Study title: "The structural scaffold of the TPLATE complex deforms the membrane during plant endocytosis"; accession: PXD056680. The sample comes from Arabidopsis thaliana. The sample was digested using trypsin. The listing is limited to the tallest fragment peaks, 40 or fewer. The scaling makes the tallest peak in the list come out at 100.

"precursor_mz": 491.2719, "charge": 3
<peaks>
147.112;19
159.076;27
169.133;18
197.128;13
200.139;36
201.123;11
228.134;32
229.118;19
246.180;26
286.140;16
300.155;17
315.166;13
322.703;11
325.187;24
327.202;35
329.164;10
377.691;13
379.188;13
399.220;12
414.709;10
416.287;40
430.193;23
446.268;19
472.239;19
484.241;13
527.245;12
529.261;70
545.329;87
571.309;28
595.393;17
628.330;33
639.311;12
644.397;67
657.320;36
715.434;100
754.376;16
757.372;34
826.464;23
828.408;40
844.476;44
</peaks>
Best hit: (+57.02)-KEDVVEAVEGIVK (uncertain, 50%); else KE(+57.02)DVVEAVEGIVK (outside chance, 15%); else K(+57.02)EDVVEAVEGIVK (outside chance, 5%)
The peaks do not settle the modification site.
Precursor neutral mass: 1470.794 Da
Peaks accounted for, taking the likeliest candidate: [(147.112, "y1"), (201.123, "int(VE-CO)"), (229.118, "int(VE)"), (246.180, "y2"), (286.140, "int(VEG)"), (300.155, "int(VEA)"), (315.166, "b2"), (322.703, "y6 2+"), (379.188, "b6 2+"), (399.220, "int(VVEA)"), (414.709, "b7 2+"), (416.287, "y4"), (430.193, "b3"), (529.261, "b4"), (545.329, "y5"), (628.330, "b5"), (644.397, "y6"), (715.434, "y7"), (757.372, "b6"), (826.464, "y8-H2O"), (828.408, "b7"), (844.476, "y8")]